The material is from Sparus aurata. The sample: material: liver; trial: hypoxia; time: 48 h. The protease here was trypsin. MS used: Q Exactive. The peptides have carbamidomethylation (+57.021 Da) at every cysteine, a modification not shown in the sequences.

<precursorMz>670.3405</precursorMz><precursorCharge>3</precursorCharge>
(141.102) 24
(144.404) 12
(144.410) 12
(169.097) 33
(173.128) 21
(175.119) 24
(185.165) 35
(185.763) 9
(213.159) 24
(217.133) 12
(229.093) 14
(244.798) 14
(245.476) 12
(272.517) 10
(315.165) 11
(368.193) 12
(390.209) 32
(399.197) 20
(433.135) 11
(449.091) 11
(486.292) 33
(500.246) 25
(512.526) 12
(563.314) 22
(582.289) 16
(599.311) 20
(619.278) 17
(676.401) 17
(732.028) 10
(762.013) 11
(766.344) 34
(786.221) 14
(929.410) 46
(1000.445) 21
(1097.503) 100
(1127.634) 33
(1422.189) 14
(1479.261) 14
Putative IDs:
#1 TVNNAVITVPAYFNDSQR 99%
PTMs: none
Elemental formula: C88H137N25O29
Precursor mass error: -0.9 ppm
Explained intensity: 63%
Backbone bonds with an ion: 10 of 17
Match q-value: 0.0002
Stretches of unproven order: T1-N3, N4-A5, I7-V9, N14-D15, S16-Q17
Peak labels: y(1) +R 175.119, y(3) +SQ 390.209, y(5) +ND 619.278, y(6) +F 766.344, y(7) +Y 929.410, y(8) +A 1000.445, y(9) +P 1097.503, b(3) +TVN 315.165, b(5) +NA 500.246, b(6) +V 599.311, b(6)-NH3 582.289, a(2) 173.128, internal-PA-CO 141.102, internal-PA 169.097, internal-VI-CO 185.165, internal-VI 213.159, internal-NN 229.093, internal-VNNA 399.197